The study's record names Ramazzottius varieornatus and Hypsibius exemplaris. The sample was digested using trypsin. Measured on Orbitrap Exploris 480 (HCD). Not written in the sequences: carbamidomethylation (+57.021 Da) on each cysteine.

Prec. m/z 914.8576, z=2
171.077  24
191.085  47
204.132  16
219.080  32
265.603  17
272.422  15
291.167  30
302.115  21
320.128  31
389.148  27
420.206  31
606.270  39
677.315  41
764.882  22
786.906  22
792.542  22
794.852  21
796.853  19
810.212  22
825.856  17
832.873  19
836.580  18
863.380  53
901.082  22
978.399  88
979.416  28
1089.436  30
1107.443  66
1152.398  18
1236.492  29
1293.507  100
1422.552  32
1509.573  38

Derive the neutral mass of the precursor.
In daltons, 1827.701, from (m/z − 1.00728) × 2.

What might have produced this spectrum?
#1 SMTSEGEEDGEAGEESGK [confident]

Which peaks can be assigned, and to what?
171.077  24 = unknown
191.085  47 = a2
204.132  16 = y2
219.080  32 = b2
265.603  17 = unknown
272.422  15 = unknown
291.167  30 = y3
302.115  21 = b3-H2O
320.128  31 = b3
389.148  27 = b4-H2O
420.206  31 = y4
606.270  39 = y6
677.315  41 = y7
764.882  22 = unknown
786.906  22 = unknown
792.542  22 = unknown
794.852  21 = unknown
796.853  19 = unknown
810.212  22 = unknown
825.856  17 = unknown
832.873  19 = unknown
836.580  18 = unknown
863.380  53 = y9
901.082  22 = unknown
978.399  88 = y10
979.416  28 = unknown
1089.436  30 = y11-H2O
1107.443  66 = y11
1152.398  18 = b11
1236.492  29 = y12
1293.507  100 = y13
1422.552  32 = y14
1509.573  38 = y15

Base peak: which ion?
m/z 1293.507, ion y13, the last 13 residues (GEEDGEAGEESGK), charge 1+.

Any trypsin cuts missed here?
There are none.

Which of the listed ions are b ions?
b2, b3 and b11.

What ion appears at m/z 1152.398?
Ion: b11. m/z: 1152.398. Corresponds to the first 11 residues (SMTSEGEEDGE), charge 1+.